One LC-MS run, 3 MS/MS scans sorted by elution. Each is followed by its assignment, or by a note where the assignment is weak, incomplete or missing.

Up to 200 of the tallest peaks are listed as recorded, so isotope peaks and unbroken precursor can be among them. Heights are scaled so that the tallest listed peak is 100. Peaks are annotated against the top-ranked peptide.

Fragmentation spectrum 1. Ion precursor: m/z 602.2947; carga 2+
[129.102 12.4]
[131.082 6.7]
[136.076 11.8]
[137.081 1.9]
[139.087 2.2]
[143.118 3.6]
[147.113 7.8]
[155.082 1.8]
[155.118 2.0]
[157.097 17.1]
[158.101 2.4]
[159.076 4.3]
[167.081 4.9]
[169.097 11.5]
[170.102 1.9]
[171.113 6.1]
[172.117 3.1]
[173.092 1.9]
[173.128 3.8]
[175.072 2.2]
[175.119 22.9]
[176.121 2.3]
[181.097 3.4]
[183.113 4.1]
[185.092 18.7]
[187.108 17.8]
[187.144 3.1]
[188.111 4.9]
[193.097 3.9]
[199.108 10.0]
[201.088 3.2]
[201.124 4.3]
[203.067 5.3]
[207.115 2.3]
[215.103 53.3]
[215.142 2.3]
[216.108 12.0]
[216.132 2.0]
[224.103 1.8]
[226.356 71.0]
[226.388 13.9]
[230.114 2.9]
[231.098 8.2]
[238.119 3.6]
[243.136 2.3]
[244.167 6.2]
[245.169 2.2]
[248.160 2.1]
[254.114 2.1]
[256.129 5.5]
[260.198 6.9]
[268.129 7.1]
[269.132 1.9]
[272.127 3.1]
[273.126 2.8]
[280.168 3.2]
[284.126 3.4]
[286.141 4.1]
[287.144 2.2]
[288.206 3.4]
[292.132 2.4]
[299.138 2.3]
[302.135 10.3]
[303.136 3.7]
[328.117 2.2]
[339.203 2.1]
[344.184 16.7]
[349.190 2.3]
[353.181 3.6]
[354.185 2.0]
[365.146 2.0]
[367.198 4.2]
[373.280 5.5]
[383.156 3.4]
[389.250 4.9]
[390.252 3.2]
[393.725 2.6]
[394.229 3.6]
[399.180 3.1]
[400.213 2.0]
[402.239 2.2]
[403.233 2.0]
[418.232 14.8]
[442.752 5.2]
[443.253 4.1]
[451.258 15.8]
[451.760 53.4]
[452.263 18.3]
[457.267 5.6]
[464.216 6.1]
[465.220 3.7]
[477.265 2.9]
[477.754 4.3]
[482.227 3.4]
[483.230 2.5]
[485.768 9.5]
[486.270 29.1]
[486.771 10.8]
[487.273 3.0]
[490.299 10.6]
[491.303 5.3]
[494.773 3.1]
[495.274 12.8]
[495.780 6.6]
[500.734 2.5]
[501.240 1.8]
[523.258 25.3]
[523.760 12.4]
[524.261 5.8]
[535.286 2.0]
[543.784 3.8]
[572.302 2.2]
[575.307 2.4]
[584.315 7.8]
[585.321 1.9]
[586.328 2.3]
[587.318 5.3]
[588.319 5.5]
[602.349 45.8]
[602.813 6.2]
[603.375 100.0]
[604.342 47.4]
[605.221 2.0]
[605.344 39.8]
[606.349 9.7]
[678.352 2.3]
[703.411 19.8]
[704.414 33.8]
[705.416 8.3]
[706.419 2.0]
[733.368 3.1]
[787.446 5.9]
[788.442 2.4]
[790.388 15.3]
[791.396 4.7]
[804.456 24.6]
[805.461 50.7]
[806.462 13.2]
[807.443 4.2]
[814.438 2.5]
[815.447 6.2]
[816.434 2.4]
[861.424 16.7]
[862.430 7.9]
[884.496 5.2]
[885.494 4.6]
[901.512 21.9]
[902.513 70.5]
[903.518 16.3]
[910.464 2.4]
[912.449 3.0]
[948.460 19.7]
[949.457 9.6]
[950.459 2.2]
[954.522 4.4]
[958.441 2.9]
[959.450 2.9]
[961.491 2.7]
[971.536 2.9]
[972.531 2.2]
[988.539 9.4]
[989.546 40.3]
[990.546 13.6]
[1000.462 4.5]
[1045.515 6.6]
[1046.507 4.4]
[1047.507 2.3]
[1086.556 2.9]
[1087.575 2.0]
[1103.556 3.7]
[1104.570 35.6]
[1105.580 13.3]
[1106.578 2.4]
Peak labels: {"175.119": "y1", "403.233": "y3", "733.368": "y6", "790.388": "y7", "861.424": "y8", "948.460": "y9", "1045.515": "y10", "523.258": "y10++", "159.076": "b2", "256.129": "b3", "238.119": "b3-H2O", "131.082": "a2", "176.121": "y1 isotope", "523.760": "y10++ isotope", "524.261": "y10++ 2nd isotope", "791.396": "y7 isotope", "862.430": "y8 isotope", "949.457": "y9 isotope", "950.459": "y9 2nd isotope"}
Plausible peptides:
1) SAPSAGGC(cam)LLDR, 85%
Species: Homo sapiens
Precursor neutral mass: 1202.575 Da

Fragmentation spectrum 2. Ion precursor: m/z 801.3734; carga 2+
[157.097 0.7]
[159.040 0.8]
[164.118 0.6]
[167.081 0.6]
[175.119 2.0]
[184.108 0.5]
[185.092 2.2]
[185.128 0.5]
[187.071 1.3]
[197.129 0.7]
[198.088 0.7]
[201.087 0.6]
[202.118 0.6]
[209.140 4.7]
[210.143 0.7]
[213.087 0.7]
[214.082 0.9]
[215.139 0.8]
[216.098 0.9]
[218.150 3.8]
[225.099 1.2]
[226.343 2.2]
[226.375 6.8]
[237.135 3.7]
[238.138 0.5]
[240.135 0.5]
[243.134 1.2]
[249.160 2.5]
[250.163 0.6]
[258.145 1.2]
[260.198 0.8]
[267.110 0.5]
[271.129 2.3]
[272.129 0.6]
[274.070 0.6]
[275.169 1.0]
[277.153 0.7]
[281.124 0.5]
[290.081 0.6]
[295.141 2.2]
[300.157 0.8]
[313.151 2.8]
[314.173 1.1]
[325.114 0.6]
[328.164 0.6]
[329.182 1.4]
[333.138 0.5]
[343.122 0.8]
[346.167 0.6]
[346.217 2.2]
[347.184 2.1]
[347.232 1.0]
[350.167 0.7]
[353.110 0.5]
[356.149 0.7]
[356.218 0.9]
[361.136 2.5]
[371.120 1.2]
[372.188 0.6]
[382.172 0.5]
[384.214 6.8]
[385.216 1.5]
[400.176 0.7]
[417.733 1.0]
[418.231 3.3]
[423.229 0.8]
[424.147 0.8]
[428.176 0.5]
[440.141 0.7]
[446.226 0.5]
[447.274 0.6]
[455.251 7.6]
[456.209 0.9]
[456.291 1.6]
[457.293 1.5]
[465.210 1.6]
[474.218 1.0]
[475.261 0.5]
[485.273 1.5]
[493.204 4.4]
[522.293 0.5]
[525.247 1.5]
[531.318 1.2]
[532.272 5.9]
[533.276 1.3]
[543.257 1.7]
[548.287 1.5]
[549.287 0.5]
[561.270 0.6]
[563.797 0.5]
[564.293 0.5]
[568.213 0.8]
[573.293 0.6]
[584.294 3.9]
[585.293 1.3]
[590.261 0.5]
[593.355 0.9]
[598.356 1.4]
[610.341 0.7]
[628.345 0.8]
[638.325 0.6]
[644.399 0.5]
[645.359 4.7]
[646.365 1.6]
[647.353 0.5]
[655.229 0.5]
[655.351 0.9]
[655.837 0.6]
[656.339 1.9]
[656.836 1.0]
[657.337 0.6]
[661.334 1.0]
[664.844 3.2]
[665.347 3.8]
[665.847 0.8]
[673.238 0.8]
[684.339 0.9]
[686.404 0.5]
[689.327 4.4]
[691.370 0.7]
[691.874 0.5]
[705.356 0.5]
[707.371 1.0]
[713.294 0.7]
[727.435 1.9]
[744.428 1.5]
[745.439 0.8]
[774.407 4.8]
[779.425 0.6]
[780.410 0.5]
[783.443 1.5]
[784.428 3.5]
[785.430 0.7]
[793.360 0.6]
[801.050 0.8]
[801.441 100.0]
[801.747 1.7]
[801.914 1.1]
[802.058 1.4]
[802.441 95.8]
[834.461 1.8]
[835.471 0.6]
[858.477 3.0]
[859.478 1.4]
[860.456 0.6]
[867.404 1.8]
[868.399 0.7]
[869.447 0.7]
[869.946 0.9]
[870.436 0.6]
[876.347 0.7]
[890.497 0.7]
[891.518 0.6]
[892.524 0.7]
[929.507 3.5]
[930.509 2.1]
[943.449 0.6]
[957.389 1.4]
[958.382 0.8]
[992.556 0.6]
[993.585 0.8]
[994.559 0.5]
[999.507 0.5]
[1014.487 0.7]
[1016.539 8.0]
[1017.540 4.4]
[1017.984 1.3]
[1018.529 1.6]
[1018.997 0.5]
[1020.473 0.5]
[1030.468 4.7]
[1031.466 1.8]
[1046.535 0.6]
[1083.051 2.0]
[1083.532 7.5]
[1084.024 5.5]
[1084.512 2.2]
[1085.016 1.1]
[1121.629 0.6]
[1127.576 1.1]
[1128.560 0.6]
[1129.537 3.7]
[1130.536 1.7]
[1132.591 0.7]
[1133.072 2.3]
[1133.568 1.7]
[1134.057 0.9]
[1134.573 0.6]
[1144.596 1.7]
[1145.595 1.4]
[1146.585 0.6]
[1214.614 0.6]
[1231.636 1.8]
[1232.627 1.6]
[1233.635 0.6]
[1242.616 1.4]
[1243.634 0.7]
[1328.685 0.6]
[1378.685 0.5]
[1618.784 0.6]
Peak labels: {"275.169": "y2", "532.272": "y5", "645.359": "y6", "744.428": "y7", "858.477": "y8", "929.507": "y9", "1016.539": "y10", "1144.596": "y11", "1231.636": "y12", "1328.685": "y13", "664.844": "y13++", "159.040": "b1", "274.070": "b2", "371.120": "b3", "673.238": "b6", "957.389": "b9", "258.145": "y2-NH3", "329.182": "y3-NH3", "999.507": "y10-NH3", "1127.576": "y11-NH3", "563.797": "y11-H2O++", "564.293": "y11-NH3++", "1214.614": "y12-NH3", "655.837": "y13-H2O++", "656.339": "y13-NH3++", "353.110": "b3-H2O", "440.141": "b4-H2O", "655.229": "b6-H2O", "343.122": "a3", "295.141": "internal PSQ-H2O", "300.157": "internal LGE", "313.151": "internal PSQ", "372.188": "internal SANV", "428.176": "internal DPSQ", "533.276": "y5 isotope", "646.365": "y6 isotope", "656.836": "y13-NH3++ isotope", "657.337": "y13-NH3++ 2nd isotope", "665.347": "y13++ isotope", "665.847": "y13++ 2nd isotope", "859.478": "y8 isotope", "930.509": "y9 isotope", "1017.540": "y10 isotope", "1145.595": "y11 isotope"}
Plausible peptides:
1) (carb)-DDPSQSANVLGEAQK, 85%
Species: Staphylococcus aureus
Precursor neutral mass: 1600.732 Da

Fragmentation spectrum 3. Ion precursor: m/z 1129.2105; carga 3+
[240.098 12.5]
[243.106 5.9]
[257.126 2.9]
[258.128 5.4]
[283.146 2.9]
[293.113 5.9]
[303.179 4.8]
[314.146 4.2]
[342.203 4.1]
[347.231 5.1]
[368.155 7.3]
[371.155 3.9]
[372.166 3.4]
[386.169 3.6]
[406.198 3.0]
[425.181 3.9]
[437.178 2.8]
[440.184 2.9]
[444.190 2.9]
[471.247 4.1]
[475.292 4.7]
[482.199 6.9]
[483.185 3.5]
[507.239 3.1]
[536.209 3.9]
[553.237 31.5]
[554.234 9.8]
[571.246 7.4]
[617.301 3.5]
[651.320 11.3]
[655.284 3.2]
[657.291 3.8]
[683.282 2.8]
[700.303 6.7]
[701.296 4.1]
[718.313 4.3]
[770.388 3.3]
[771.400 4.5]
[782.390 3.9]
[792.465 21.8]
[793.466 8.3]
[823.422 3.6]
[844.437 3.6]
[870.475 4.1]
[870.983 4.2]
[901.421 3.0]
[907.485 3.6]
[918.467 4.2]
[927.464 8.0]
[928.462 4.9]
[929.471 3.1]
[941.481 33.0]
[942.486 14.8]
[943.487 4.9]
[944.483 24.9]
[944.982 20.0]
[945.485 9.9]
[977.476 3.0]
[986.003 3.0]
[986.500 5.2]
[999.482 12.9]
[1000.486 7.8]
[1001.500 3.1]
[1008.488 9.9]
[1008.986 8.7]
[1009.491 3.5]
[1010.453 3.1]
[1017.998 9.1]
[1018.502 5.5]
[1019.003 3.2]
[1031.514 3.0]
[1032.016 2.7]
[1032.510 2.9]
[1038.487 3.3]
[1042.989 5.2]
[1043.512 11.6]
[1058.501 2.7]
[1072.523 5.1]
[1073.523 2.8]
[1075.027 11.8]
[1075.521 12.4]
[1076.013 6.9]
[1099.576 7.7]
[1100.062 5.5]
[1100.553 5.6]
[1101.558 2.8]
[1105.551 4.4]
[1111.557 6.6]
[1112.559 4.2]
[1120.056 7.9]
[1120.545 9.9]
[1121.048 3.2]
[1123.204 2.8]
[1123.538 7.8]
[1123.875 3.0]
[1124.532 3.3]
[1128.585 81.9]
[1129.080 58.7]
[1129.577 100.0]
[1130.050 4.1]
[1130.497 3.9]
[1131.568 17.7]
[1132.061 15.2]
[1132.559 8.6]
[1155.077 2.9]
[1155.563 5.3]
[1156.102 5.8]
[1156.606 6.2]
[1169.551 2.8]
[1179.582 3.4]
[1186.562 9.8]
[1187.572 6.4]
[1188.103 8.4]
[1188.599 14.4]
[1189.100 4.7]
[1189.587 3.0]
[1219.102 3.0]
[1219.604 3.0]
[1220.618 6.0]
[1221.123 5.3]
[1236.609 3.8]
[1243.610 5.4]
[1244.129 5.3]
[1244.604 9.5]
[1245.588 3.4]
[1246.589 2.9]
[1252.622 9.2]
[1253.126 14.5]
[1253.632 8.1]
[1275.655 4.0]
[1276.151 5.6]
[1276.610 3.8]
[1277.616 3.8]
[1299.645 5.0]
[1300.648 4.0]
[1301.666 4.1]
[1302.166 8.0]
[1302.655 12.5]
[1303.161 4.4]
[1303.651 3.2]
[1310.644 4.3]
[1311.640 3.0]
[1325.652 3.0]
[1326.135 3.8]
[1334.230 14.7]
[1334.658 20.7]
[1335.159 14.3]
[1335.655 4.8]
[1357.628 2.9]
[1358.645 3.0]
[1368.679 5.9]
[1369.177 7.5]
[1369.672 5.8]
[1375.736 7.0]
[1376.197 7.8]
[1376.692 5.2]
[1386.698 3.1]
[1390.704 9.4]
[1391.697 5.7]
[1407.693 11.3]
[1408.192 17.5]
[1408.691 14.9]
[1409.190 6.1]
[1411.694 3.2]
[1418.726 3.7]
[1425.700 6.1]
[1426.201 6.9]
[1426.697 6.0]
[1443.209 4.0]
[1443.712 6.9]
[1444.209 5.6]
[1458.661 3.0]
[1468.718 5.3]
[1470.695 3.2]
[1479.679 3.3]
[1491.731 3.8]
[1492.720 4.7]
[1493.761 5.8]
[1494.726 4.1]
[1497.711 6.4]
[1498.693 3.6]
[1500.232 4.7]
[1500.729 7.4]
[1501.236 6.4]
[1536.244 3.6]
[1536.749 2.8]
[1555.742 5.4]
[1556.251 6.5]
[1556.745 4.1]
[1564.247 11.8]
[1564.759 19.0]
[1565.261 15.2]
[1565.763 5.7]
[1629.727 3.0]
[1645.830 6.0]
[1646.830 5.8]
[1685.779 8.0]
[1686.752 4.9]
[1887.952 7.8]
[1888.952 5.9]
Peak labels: {"657.291": "y5", "770.388": "y6", "901.421": "y7", "1038.487": "y8", "1629.727": "y14", "1111.557": "y19++", "1155.077": "y20++", "1219.102": "y21++", "1275.655": "y22++", "1368.679": "y24++", "1425.700": "y25++", "1564.247": "y28++", "258.128": "b2", "372.166": "b4", "1276.610": "b12", "1498.693": "y26-NH3++", "1555.742": "y28-NH3++", "1072.523": "b20-H2O++", "1123.204": "parent-NH3+++", "1123.538": "parent-NH3+++ isotope", "1123.875": "parent-NH3+++ 2nd isotope", "1219.604": "y21++ isotope", "1276.151": "y22++ isotope", "1277.616": "b12 isotope", "1369.177": "y24++ isotope", "1369.672": "y24++ 2nd isotope", "1426.201": "y25++ isotope", "1426.697": "y25++ 2nd isotope", "1556.251": "y28-NH3++ isotope", "1556.745": "y28-NH3++ 2nd isotope", "1564.759": "y28++ isotope", "1565.261": "y28++ 2nd isotope", "1565.763": "y28++ 3rd isotope"}
Plausible peptides:
1) AWGGYNGELQSLRPILGDFSNAHMIMYSEK at M+1, 75%
Precursor neutral mass: 3384.610 Da (M+1 peak)

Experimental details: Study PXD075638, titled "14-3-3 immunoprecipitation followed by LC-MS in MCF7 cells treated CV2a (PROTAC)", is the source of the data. Sample origin: Homo sapiens. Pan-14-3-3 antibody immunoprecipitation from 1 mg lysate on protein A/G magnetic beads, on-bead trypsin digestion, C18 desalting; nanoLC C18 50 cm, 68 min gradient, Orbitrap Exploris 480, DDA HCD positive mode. Experimental condition: strain: MCF7; material: cells; extract: pan-14-3-3 immunoprecipitation. Digestion: trypsin. Instrument used: Orbitrap Exploris 480. Fragmentation used: HCD.